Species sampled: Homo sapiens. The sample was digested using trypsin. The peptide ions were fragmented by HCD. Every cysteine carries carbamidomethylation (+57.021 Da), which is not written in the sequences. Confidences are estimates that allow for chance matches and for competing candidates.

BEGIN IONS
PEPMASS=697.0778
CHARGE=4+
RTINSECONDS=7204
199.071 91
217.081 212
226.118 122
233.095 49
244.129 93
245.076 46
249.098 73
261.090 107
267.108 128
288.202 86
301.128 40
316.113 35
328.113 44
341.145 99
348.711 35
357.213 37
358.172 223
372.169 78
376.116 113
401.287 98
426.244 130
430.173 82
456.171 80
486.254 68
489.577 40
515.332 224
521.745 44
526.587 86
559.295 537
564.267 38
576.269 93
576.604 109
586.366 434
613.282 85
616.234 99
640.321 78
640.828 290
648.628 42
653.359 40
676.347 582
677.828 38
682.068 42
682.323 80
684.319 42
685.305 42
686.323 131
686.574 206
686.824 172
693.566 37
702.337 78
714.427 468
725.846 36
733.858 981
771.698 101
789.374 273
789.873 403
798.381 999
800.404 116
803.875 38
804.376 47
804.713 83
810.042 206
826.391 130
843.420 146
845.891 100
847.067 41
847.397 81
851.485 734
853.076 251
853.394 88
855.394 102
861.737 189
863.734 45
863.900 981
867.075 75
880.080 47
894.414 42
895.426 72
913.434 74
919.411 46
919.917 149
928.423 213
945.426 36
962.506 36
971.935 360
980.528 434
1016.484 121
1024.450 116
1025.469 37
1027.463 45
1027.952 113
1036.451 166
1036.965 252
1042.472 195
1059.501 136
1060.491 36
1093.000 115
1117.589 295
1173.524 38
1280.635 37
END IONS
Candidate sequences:
* [Carbamyl]-DAKDKLESEMEDAYHEHQANLLR | very high, 98%
Modifications: carbamylation on the N-terminus | Molecular formula: C116H181N35O43S | Precursor mass error: +1.7 ppm | Bond coverage: 18 of 22 | Protein match: Splicing factor, proline- and glutamine-rich (SFPQ, P23246) | Measured neutral mass: 2784.282 Da | Order not shown by the fragments: D1-K3, L6-E7, L22-R23
Fragment assignments: y2 at 288.202 | y3 at 401.287 | y4 at 515.332 | y5 at 586.366 | y6 at 714.427 | y7 at 851.485 | y7^2 at 426.244 | y8 at 980.528 | y9 at 1117.589 | y9^2 at 559.295 | y10 at 1280.635 | y10^2 at 640.828 | y11^2 at 676.347 | y12^2 at 733.858 | y12^3 at 489.577 | y13^2 at 798.381 | y14^2 at 863.900 | y14^3 at 576.269 | y15^2 at 928.423 | y16^2 at 971.935 | y18^2 at 1093.000 | y19^3 at 771.698 | y20^3 at 810.042 | b3 at 358.172 | b7 at 843.420 | b9 at 1059.501 | y8-18 at 962.506 | y13-18^2 at 789.374 | y13-17^2 at 789.873 | y14-17^2 at 855.394 | y15-18^2 at 919.411 | y15-17^2 at 919.917 | y17-18^2 at 1027.463 | y17-17^2 at 1027.952 | b3-17 at 341.145 | b4-17 at 456.171 | b7-17 at 826.391 | b8-17 at 913.434 | b9-17 at 1042.472 | ES-18 internal at 199.071 | ES internal at 217.081 | EM-28 internal at 233.095 | KD internal at 244.129 | ED internal at 245.076 | HE-18 internal at 249.098 | EM internal at 261.090 | HE internal at 267.108 | YH internal at 301.128 | EDA internal at 316.113 | DKL internal at 357.213 | AYH internal at 372.169 | MED internal at 376.116 | YHE internal at 430.173 | DKLE internal at 486.254 | y14^3 13C at 576.604